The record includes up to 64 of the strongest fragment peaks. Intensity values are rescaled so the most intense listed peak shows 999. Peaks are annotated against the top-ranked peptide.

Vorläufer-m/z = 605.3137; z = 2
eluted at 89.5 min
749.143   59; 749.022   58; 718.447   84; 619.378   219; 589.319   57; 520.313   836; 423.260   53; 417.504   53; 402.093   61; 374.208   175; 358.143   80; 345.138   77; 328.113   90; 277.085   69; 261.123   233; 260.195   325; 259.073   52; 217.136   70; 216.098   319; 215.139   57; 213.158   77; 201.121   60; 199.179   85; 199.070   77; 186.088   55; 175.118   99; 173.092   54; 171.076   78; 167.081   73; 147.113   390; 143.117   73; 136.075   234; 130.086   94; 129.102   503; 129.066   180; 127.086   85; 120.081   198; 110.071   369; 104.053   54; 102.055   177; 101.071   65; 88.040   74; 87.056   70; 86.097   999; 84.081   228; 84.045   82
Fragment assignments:
- 147.113: y1 +K
- 260.195: y2 +L
- 423.260: y3 +Y
- 520.313: y4 +P
- 619.378: y5 +V
- 718.447: y6 +V
- 216.098: b2 +TN
- 345.138: b3 +E
- 129.102: y1-H2O
- 130.086: y1-NH3
- 199.070: b2-NH3
- 328.113: b3-NH3
- 259.073: int EM[+15.9949]-H2O
- 261.123: int PY
- 277.085: int EM[+15.9949]
- 374.208: int PYL
- 84.045: immonium E-H2O
- 84.081: immonium K-NH3
- 86.097: immonium L/I
- 87.056: immonium N
- 102.055: immonium E
- 104.053: immonium M
- 136.075: immonium Y
Interpretation: TNEM[+15.9949]VVPYLK, 99%
Modified residues: oxidation on M4
Precursor mass error: +1.4 ppm
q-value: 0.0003
Measured neutral mass: 1208.613 Da

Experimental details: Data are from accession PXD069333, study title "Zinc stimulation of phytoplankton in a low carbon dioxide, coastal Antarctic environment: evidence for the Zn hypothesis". Conditions of this sample: organism: marine phytoplankton community (marine metagenome); material: seawater particulate biomass on GFF filter; setting: coastal Antarctic surface ocean, shipboard incubation; treatment: zinc. Digestion was done with trypsin. Acquired on Orbitrap Fusion.